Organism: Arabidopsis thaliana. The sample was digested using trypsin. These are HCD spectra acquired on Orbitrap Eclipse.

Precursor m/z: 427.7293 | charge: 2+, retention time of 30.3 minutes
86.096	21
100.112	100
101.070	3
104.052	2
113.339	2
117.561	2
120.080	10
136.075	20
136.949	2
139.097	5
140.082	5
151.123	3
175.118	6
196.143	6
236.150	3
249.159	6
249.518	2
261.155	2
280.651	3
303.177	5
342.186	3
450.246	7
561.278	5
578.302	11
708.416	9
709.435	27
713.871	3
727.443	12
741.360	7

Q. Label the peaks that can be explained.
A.
| m/z | ion |
|---|---|
| 86.10 | L/I immonium |
| 101.07 | Q immonium |
| 120.08 | F immonium |
| 136.08 | Y immonium |
| 175.12 | y1 |
| 249.16 | a2 |
| 303.18 | y3 |
| 450.25 | y4 |
| 561.28 | y5-NH3 |
| 578.30 | y5 |
| 741.36 | y6 |

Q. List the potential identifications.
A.
- LYQFGAR: 99%

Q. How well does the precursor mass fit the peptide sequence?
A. The m/z should be 427.7296 in theory, so the error is -0.7 ppm.

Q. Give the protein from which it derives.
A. GDSL esterase/lipase At1g33811 (At1g33811, Q8L5Z1), residues 211 to 217 (other genes whose proteins hold it: 3).

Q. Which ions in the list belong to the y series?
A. y1, y3, y4, y5 and y6.

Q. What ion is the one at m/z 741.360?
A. The peak at m/z 741.360 is the ion y6, which here means the last 6 residues (YQFGAR), charge 1+.